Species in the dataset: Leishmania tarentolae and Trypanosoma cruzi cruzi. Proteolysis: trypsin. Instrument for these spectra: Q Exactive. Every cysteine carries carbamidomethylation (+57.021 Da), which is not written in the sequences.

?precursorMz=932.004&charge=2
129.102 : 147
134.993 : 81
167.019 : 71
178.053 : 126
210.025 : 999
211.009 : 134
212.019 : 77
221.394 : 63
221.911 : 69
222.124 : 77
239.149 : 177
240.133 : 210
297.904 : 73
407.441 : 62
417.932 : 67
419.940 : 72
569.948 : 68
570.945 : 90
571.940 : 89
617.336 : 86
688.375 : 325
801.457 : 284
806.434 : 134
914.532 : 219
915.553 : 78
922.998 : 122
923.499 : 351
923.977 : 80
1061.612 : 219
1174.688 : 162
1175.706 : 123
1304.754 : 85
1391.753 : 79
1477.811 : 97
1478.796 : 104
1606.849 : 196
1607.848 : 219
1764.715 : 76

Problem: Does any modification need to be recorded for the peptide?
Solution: Negative.

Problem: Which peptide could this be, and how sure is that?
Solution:
1. QKESSELFIIASNLQR: 99%

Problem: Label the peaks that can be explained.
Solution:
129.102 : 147 ?
134.993 : 81 ?
167.019 : 71 ?
178.053 : 126 ?
210.025 : 999 ?
211.009 : 134 ?
212.019 : 77 ?
221.394 : 63 ?
221.911 : 69 ?
222.124 : 77 ?
239.149 : 177 b2-H2O
240.133 : 210 b2-NH3
297.904 : 73 ?
407.441 : 62 ?
417.932 : 67 ?
419.940 : 72 ?
569.948 : 68 ?
570.945 : 90 ?
571.940 : 89 ?
617.336 : 86 y5
688.375 : 325 y6
801.457 : 284 y7
806.434 : 134 ?
914.532 : 219 y8
915.553 : 78 ?
922.998 : 122 p-H2O++
923.499 : 351 p-NH3++
923.977 : 80 ?
1061.612 : 219 y9
1174.688 : 162 y10
1175.706 : 123 ?
1304.754 : 85 ?
1391.753 : 79 ?
1477.811 : 97 y13
1478.796 : 104 ?
1606.849 : 196 y14
1607.848 : 219 y14 M+1
1764.715 : 76 ?

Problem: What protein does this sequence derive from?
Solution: Rhodanese domain-containing protein (C3747_82g66, A0A2V2WKM3, Trypanosoma cruzi), residues 95 to 110.

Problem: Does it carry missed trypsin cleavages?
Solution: The chain stayed uncut after K2, which makes 1.